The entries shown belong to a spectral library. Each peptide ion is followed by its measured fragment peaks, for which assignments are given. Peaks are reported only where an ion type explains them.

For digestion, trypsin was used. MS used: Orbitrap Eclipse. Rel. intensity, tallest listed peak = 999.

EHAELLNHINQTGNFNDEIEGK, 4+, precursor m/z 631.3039
120.080, 975 (F immonium)
129.102, 203 (y1-18)
147.112, 172 (y1)
159.076, 113 (int TG)
172.071, 112 (int GN)
187.108, 138 (y2-17)
199.180, 457 (int LL-28)
204.134, 639 (y2)
227.175, 286 (int LL)
249.098, 208 (b2-18)
262.118, 172 (int NF)
267.109, 268 (b2)
315.167, 364 (y3-18)
333.177, 392 (y3)
338.144, 123 (b3)
433.886, 107 (b11(3+))
446.260, 427 (y4)
449.177, 146 (b4-18)
467.189, 126 (b4)
476.224, 227 (y8(2+))
575.301, 261 (y5)
586.297, 392 (b10(2+))
641.319, 237 (b11-18(2+))
650.327, 999 (b11(2+))
690.330, 886 (y6)
691.846, 139 (b12-18(2+))
700.849, 244 (b12(2+))
720.353, 368 (b13-18(2+))
729.360, 409 (b13(2+))
777.377, 181 (b14-18(2+))
777.873, 349 (b14-17(2+))
786.381, 897 (b14(2+))
804.373, 997 (y7)
951.437, 265 (y8)
1030.456, 140 (b18-17(2+))
1057.538, 128 (b9)
1065.491, 167 (y9)
Confidence: almost certain, 99%